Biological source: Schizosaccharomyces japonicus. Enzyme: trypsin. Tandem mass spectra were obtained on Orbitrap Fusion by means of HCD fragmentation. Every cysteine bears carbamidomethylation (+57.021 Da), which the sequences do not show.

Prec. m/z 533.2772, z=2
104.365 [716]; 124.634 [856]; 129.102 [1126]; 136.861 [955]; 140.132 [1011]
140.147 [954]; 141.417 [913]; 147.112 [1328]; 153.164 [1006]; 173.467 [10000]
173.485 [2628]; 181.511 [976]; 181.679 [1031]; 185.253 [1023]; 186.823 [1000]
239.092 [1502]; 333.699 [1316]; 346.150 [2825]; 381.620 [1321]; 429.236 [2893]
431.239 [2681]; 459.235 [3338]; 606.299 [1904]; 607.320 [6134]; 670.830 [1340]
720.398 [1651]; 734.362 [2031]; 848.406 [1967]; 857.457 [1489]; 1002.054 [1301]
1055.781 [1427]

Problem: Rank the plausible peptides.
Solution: (pyro)-QPHIFQNAK, probability 0.99

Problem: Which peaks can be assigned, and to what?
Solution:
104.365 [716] none; 124.634 [856] none; 129.102 [1126] y(1)-H2O; 136.861 [955] none; 140.132 [1011] none
140.147 [954] none; 141.417 [913] none; 147.112 [1328] y(1); 153.164 [1006] none; 173.467 [10000] none
173.485 [2628] none; 181.511 [976] none; 181.679 [1031] none; 185.253 [1023] none; 186.823 [1000] none
239.092 [1502] none; 333.699 [1316] none; 346.150 [2825] b(3); 381.620 [1321] none; 429.236 [2893] y(7)^2
431.239 [2681] a(4); 459.235 [3338] b(4); 606.299 [1904] b(5); 607.320 [6134] y(5); 670.830 [1340] none
720.398 [1651] y(6); 734.362 [2031] b(6); 848.406 [1967] b(7); 857.457 [1489] y(7); 1002.054 [1301] none
1055.781 [1427] none

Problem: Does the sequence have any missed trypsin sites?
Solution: No missed cleavages.

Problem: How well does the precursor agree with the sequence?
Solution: The m/z should be 533.2774 in theory, so the error is -0.5 ppm.